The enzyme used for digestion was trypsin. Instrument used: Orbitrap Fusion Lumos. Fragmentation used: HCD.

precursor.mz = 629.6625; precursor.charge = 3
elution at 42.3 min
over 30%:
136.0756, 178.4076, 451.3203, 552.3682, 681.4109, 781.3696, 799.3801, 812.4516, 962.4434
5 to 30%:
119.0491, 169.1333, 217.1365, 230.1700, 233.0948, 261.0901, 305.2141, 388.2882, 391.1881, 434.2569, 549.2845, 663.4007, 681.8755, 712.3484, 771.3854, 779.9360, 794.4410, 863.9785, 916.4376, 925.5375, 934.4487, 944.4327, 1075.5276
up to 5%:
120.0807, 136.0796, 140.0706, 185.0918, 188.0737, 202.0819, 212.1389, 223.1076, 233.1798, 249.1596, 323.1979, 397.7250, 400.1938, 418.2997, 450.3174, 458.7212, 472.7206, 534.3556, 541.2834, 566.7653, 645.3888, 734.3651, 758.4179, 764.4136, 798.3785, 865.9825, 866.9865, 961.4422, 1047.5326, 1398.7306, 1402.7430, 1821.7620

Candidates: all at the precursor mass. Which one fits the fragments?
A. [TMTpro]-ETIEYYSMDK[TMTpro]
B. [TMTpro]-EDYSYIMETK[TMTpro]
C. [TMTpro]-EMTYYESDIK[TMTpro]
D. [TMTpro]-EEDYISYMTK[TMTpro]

[TMTpro]-EDYSYIMETK[TMTpro], candidate B. The matched b and y ions number 2 for A, 11 for B, 2 for C and 3 for D.

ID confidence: very high
Interpreted peaks: 451.3203 -> y1, 552.3682 -> y2, 681.4109 -> y3, 812.4516 -> y4, 925.5375 -> y5, 434.2569 -> b1, 549.2845 -> b2, 712.3484 -> b3, 799.3801 -> b4, 962.4434 -> b5, 1075.5276 -> b6, 534.3556 -> y2-H2O, 663.4007 -> y3-H2O, 794.4410 -> y4-H2O, 397.7250 -> y4-H2O++, 781.3696 -> b4-H2O, 944.4327 -> b5-H2O, 771.3854 -> a4, 934.4487 -> a5, 1047.5326 -> a6, 233.0948 -> ME-CO internal, 261.0901 -> ME internal, 136.0756 -> immonium Y, 305.2141 -> tag ion